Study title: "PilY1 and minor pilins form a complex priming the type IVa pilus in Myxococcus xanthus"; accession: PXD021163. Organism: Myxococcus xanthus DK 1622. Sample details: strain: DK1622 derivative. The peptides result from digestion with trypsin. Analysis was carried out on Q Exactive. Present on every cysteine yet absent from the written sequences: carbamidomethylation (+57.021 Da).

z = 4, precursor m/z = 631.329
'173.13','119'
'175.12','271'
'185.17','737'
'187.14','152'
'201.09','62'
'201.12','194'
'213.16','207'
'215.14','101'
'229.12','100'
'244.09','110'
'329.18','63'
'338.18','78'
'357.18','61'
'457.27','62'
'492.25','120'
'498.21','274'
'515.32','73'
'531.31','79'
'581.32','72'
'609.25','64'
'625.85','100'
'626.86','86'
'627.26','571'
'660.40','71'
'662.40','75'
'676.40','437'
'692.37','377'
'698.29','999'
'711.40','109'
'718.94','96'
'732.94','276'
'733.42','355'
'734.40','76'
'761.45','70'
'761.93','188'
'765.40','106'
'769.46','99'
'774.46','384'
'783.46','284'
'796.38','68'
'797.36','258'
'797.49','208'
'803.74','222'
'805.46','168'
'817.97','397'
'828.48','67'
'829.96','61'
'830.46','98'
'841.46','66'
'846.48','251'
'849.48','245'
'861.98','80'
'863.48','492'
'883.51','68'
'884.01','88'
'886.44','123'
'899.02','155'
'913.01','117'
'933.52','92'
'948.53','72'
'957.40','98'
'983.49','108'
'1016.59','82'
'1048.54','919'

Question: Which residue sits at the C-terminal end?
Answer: R (arginine).

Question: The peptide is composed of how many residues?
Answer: It contains 21 residues.

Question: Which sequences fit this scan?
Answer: IDYLRPARPGIVLTCVAECYR, 99%

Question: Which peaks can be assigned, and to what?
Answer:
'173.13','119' [unassigned]
'175.12','271' [y1]
'185.17','737' [unassigned]
'187.14','152' [internal LT-28]
'201.09','62' [internal AE]
'201.12','194' [a2]
'213.16','207' [unassigned]
'215.14','101' [internal LT]
'229.12','100' [b2]
'244.09','110' [unassigned]
'329.18','63' [unassigned]
'338.18','78' [y2]
'357.18','61' [unassigned]
'457.27','62' [unassigned]
'492.25','120' [unassigned]
'498.21','274' [y3]
'515.32','73' [unassigned]
'531.31','79' [unassigned]
'581.32','72' [unassigned]
'609.25','64' [y4-18]
'625.85','100' [unassigned]
'626.86','86' [b11^2]
'627.26','571' [y4]
'660.40','71' [unassigned]
'662.40','75' [unassigned]
'676.40','437' [b12^2]
'692.37','377' [unassigned]
'698.29','999' [y5]
'711.40','109' [unassigned]
'718.94','96' [unassigned]
'732.94','276' [b13^2]
'733.42','355' [unassigned]
'734.40','76' [unassigned]
'761.45','70' [unassigned]
'761.93','188' [unassigned]
'765.40','106' [y19^3]
'769.46','99' [unassigned]
'774.46','384' [b14-18^2]
'783.46','284' [b14^2]
'796.38','68' [unassigned]
'797.36','258' [y6]
'797.49','208' [unassigned]
'803.74','222' [y20^3]
'805.46','168' [unassigned]
'817.97','397' [unassigned]
'828.48','67' [unassigned]
'829.96','61' [unassigned]
'830.46','98' [unassigned]
'841.46','66' [unassigned]
'846.48','251' [unassigned]
'849.48','245' [unassigned]
'861.98','80' [unassigned]
'863.48','492' [b15^2]
'883.51','68' [unassigned]
'884.01','88' [unassigned]
'886.44','123' [unassigned]
'899.02','155' [unassigned]
'913.01','117' [b16^2]
'933.52','92' [unassigned]
'948.53','72' [b17^2]
'957.40','98' [y7]
'983.49','108' [unassigned]
'1016.59','82' [unassigned]
'1048.54','919' [unassigned]
Probable co-eluting peptide: VIDGAIGAEFLR, 2+, precursor 630.85. Ions: 213.16 -> b2, 692.37 -> y6, 805.46 -> y7, 933.52 -> y9, 1048.54 -> y10